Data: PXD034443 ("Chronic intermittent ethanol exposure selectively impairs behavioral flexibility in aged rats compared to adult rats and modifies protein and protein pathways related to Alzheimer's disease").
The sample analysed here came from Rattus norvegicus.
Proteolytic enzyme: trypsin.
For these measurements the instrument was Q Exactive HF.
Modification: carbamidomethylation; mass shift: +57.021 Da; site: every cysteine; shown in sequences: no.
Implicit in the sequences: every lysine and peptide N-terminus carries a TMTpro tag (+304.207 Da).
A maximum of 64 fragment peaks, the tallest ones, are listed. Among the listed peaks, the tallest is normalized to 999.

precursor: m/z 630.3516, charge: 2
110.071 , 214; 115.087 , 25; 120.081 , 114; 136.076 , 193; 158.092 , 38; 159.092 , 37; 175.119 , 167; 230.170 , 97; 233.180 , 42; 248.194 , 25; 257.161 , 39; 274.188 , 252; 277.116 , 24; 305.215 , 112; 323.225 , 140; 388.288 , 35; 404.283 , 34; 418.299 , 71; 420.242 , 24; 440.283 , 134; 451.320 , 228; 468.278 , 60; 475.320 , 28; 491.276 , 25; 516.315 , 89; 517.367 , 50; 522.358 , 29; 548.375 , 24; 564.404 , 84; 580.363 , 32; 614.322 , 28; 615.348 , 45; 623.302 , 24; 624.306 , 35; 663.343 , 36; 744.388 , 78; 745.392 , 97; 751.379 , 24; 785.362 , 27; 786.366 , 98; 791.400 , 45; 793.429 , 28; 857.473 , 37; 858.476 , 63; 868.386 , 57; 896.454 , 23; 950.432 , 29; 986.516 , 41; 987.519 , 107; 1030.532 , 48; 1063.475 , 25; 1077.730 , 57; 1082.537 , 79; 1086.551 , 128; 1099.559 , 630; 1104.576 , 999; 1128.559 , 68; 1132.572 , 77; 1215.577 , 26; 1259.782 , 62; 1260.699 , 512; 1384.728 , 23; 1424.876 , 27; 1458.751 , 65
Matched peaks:
274.188 y2
136.076 immonium Y
175.119 y1
440.283 a1
120.081 immonium F
305.215 cleaved tag
516.315 y4
744.388 b3
468.278 b1
615.348 b2
986.516 b5
257.161 y2-17
158.092 y1-17
857.473 b4
Possible sequences:
- YFELEVR (99%)
Monoisotopic mass: 1258.6882 Da
Error: +0.3 ppm
Matched intensity: 23%
Backbone bonds with an ion: 6 of 6
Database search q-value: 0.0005
Protein: Scribble planar cell polarity protein (Scrib, A0ABK0LKA1)
Residues: 1369-1375
Precursor neutral mass: 1258.689 Da
Residues the ladder does not order: none